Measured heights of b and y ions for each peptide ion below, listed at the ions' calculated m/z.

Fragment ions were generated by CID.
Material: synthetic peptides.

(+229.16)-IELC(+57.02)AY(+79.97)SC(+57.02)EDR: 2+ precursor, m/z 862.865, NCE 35
472.297 : 1.00 (b2)
1550.611 : 0.83 (b10)
1253.433 : 0.66 (y9)
585.381 : 0.61 (b3)
816.449 : 0.46 (b5)
1059.478 : 0.43 (b6)
980.318 : 0.41 (y7)
1435.584 : 0.41 (b9)
745.412 : 0.40 (b4)
343.254 : 0.36 (b1)
1140.349 : 0.32 (y8)
909.281 : 0.26 (y6)
1382.475 : 0.24 (y10)
666.251 : 0.23 (y5)
290.146 : 0.14 (y2)
1146.510 : 0.12 (b7)
1306.541 : 0.11 (b8)
579.219 : 0.09 (y4)
419.188 : 0.07 (y3)
490.663 : 0.03 (y7^2)
691.741 : 0.02 (y10^2)
570.678 : 0.01 (y8^2)
627.220 : 0.01 (y9^2)

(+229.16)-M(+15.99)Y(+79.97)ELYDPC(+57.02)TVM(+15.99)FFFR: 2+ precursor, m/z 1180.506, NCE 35
1140.452 : 1.00 (b6)
1220.559 : 0.91 (y9)
1123.506 : 0.14 (y8)
1025.425 : 0.12 (b5)
1335.586 : 0.08 (y10)
862.428 : 0.05 (y6)
749.278 : 0.03 (b3)
763.360 : 0.03 (y5)
1498.649 : 0.03 (y11)
616.324 : 0.02 (y4)
620.235 : 0.02 (b2)
963.476 : 0.02 (y7)
992.406 : 0.02 (y14^2)
1397.536 : 0.02 (b8)
1611.733 : 0.02 (y12)
1744.687 : 0.02 (b11)
377.206 : 0.01 (b1)
870.892 : 0.01 (y13^2)
1237.505 : 0.01 (b7)
1983.806 : 0.01 (y14)

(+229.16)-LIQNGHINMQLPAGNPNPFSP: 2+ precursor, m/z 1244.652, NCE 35
1187.120 : 1.00 (b20^2)
1491.830 : 0.49 (b11)
997.474 : 0.34 (y10)
1021.544 : 0.32 (b17^2)
658.320 : 0.23 (y6)
1830.985 : 0.16 (b15)
1143.604 : 0.15 (b19^2)
1378.746 : 0.15 (b10)
915.996 : 0.14 (b15^2)
1005.604 : 0.12 (b7)
1110.558 : 0.11 (y11)
892.520 : 0.10 (b6)
1659.920 : 0.10 (b13)
1119.647 : 0.09 (b8)
746.419 : 0.06 (b11^2)
772.362 : 0.06 (y7)
829.384 : 0.06 (y8)
964.522 : 0.06 (b16^2)
1070.070 : 0.06 (b18^2)
830.464 : 0.05 (b13^2)
1016.987 : 0.05 (y19^2)
456.338 : 0.04 (b2)
858.974 : 0.04 (b14^2)
1716.942 : 0.04 (b14)
584.397 : 0.03 (b3)
689.877 : 0.03 (b10^2)
755.461 : 0.03 (b5)
1250.688 : 0.03 (b9)
1790.864 : 0.03 (y17)
447.224 : 0.02 (y4)
698.440 : 0.02 (b4)
952.957 : 0.02 (y18^2)
1369.657 : 0.02 (y13)
900.421 : 0.01 (y9)
1073.529 : 0.01 (y20^2)
1733.843 : 0.01 (y16)
1904.907 : 0.01 (y18)

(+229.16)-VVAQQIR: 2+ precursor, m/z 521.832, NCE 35
714.426 : 1.00 (y6)
499.344 : 0.93 (b3)
755.461 : 0.83 (b5)
868.545 : 0.67 (b6)
329.239 : 0.62 (b1)
428.307 : 0.59 (b2)
175.119 : 0.52 (y1)
627.403 : 0.43 (b4)
615.357 : 0.39 (y5)
544.320 : 0.18 (y4)
288.203 : 0.16 (y2)
416.262 : 0.10 (y3)
272.664 : 0.08 (y4^2)
308.182 : 0.05 (y5^2)
357.716 : 0.02 (y6^2)

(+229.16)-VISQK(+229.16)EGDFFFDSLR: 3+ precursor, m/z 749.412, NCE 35
658.385 : 1.00 (b8^2)
936.501 : 0.98 (b12^2)
1046.494 : 0.41 (y8)
931.467 : 0.37 (y7)
375.235 : 0.32 (y3)
959.499 : 0.29 (y14^2)
805.453 : 0.20 (b10^2)
902.957 : 0.15 (y13^2)
980.017 : 0.13 (b13^2)
572.361 : 0.12 (b6^2)
731.919 : 0.11 (b9^2)
329.239 : 0.10 (b1)
1036.559 : 0.09 (b14^2)
507.839 : 0.08 (b5^2)
878.987 : 0.08 (b11^2)
1103.516 : 0.08 (y9)
442.323 : 0.07 (b2)
657.413 : 0.06 (b4)
600.871 : 0.04 (b7^2)
795.412 : 0.04 (y11^2)
784.399 : 0.03 (y6)
859.441 : 0.03 (y12^2)
490.262 : 0.02 (y4)
529.355 : 0.02 (b3)
637.330 : 0.02 (y5)
1014.671 : 0.02 (b5)
1232.558 : 0.02 (y10)
1717.875 : 0.02 (y12)
1143.714 : 0.01 (b6)

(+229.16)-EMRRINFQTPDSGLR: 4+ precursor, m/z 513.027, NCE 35
564.298 : 1.00 (y14^3)
539.951 : 0.71 (b11^3)
432.257 : 0.33 (y4)
644.336 : 0.28 (y6)
359.213 : 0.24 (b1)
469.257 : 0.20 (b9^3)
435.575 : 0.18 (b8^3)
322.672 : 0.08 (y6^2)
587.968 : 0.08 (b13^3)
547.283 : 0.07 (y5)
881.449 : 0.07 (b13^2)
652.858 : 0.06 (b8^2)
588.829 : 0.05 (b7^2)
625.663 : 0.05 (b14^3)
703.382 : 0.05 (b9^2)
745.384 : 0.04 (y7)
175.119 : 0.02 (y1)
392.888 : 0.02 (b7^3)
568.961 : 0.02 (b12^3)
646.354 : 0.02 (b3)
702.373 : 0.02 (y12^2)
343.866 : 0.01 (b6^3)
345.224 : 0.01 (y3)
458.273 : 0.01 (b5^2)
809.422 : 0.01 (b11^2)

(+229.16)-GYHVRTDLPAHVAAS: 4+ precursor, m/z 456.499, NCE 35
573.316 : 1.00 (b14^3)
549.637 : 0.50 (b13^3)
412.895 : 0.24 (y12^3)
492.935 : 0.20 (b11^3)
353.524 : 0.18 (b7^3)
586.325 : 0.13 (b8^2)
391.219 : 0.08 (b8^3)
529.783 : 0.07 (b7^2)
525.958 : 0.05 (b12^3)
670.370 : 0.05 (b10^2)
484.251 : 0.04 (y5)
447.249 : 0.03 (b10^3)
326.674 : 0.02 (y7^2)
440.730 : 0.02 (y9^2)
587.314 : 0.02 (b3)
652.341 : 0.02 (y7)
738.899 : 0.02 (b11^2)
423.570 : 0.01 (b9^3)

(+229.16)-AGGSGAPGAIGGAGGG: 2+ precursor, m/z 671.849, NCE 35
630.341 : 1.00 (b6)
713.358 : 0.94 (y10)
968.536 : 0.62 (b10)
855.452 : 0.27 (b9)
375.162 : 0.25 (y6)
488.246 : 0.19 (y7)
559.304 : 0.09 (b5)
1025.558 : 0.08 (b11)
502.282 : 0.06 (b4)
928.448 : 0.06 (y13)
318.141 : 0.05 (y5)
784.395 : 0.05 (y11)
301.207 : 0.04 (b1)
841.416 : 0.04 (y12)
1082.579 : 0.04 (b12)
261.119 : 0.03 (y4)
415.250 : 0.03 (b3)
616.305 : 0.03 (y9)
727.394 : 0.02 (b7)
1042.491 : 0.02 (y15)
1153.616 : 0.02 (b13)
358.229 : 0.01 (b2)

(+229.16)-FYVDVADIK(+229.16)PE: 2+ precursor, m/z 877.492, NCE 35
755.440 : 1.00 (b9^2)
754.397 : 0.31 (b4)
1039.530 : 0.30 (b7)
715.455 : 0.26 (y4)
1000.588 : 0.13 (y7)
602.371 : 0.12 (y3)
639.370 : 0.10 (b3)
853.466 : 0.10 (b5)
830.482 : 0.09 (y5)
540.302 : 0.08 (b2)
377.239 : 0.07 (b1)
803.966 : 0.07 (b10^2)
1152.614 : 0.07 (b8)
901.519 : 0.06 (y6)
689.377 : 0.05 (y10^2)
924.503 : 0.05 (b6)
1115.615 : 0.05 (y8)
607.845 : 0.04 (y9^2)
1214.683 : 0.04 (y9)
1377.746 : 0.04 (y10)
558.311 : 0.02 (y8^2)

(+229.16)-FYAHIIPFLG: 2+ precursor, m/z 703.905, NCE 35
974.566 : 1.00 (b6)
666.389 : 0.75 (b9^2)
433.245 : 0.45 (y4)
861.482 : 0.33 (b5)
609.847 : 0.30 (b8^2)
546.329 : 0.24 (y5)
487.787 : 0.11 (b6^2)
377.239 : 0.10 (b1)
659.413 : 0.09 (y6)
536.313 : 0.08 (b7^2)
431.245 : 0.07 (b5^2)
434.258 : 0.07 (y8^2)
611.339 : 0.06 (b3)
1030.572 : 0.06 (y9)
515.790 : 0.05 (y9^2)
748.398 : 0.04 (b4)
336.192 : 0.02 (y3)
540.302 : 0.02 (b2)
796.472 : 0.01 (y7)
1218.687 : 0.01 (b8)

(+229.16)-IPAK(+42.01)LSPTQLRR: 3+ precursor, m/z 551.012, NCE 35
654.891 : 1.00 (y11^2)
738.959 : 0.34 (b11^2)
681.450 : 0.22 (b4)
343.254 : 0.21 (b1)
385.735 : 0.11 (y6^2)
341.228 : 0.10 (b4^2)
794.534 : 0.08 (b5)
881.566 : 0.08 (b6)
429.251 : 0.07 (y7^2)
770.463 : 0.07 (y6)
175.119 : 0.05 (y1)
441.287 : 0.05 (b6^2)
511.344 : 0.05 (b3)
485.793 : 0.03 (y8^2)
540.337 : 0.02 (b8^2)
570.846 : 0.02 (y9^2)
572.363 : 0.02 (y4)
857.495 : 0.02 (y7)
444.304 : 0.01 (y3)
606.365 : 0.01 (y10^2)
673.410 : 0.01 (y5)

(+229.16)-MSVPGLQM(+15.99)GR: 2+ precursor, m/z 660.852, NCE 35
547.311 : 1.00 (b3)
774.393 : 0.77 (y7)
448.243 : 0.40 (b2)
620.318 : 0.31 (y5)
960.493 : 0.26 (y9)
361.211 : 0.23 (b1)
814.469 : 0.17 (b6)
942.528 : 0.17 (b7)
873.461 : 0.09 (y8)
701.385 : 0.08 (b5)
644.364 : 0.06 (b4)
1146.585 : 0.05 (b9)
677.340 : 0.04 (y6)
1089.563 : 0.03 (b8)
232.140 : 0.02 (y2)
379.176 : 0.02 (y3)
507.234 : 0.02 (y4)

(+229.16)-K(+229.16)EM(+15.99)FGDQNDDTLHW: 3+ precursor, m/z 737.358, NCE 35
716.471 : 1.00 (b2)
934.959 : 0.67 (b12^2)
878.417 : 0.28 (b11^2)
827.893 : 0.25 (b10^2)
770.379 : 0.13 (b9^2)
591.815 : 0.11 (b6^2)
342.156 : 0.09 (y2)
556.288 : 0.05 (y4)
671.315 : 0.04 (y5)
655.844 : 0.03 (b7^2)
712.866 : 0.03 (b8^2)
1003.488 : 0.03 (b13^2)
1028.443 : 0.03 (y8)
358.739 : 0.02 (b2^2)
455.240 : 0.01 (y3)
1010.575 : 0.01 (b4)
1182.623 : 0.01 (b6)